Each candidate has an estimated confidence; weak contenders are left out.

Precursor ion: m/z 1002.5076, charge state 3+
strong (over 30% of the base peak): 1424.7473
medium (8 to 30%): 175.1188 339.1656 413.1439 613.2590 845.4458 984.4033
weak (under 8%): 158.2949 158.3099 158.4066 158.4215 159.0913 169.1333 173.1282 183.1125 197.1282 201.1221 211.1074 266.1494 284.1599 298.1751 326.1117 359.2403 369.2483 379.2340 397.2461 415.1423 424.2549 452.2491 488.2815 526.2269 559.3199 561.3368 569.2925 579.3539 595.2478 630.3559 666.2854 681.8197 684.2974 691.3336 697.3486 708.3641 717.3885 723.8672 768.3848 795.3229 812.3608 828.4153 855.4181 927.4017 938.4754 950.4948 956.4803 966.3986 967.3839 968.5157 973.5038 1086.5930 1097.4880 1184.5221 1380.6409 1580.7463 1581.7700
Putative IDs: no peptide assigned

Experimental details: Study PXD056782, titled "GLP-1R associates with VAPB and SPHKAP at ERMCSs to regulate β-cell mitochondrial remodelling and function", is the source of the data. Biological source: Rattus norvegicus. Experimental condition: material: beta cell line (insulinoma cells); extract: anti-FLAG co-immunoprecipitate, on-bead tryptic digest. Enzyme: trypsin. The peptide ions were fragmented by HCD; the mass spectrometer was Q Exactive.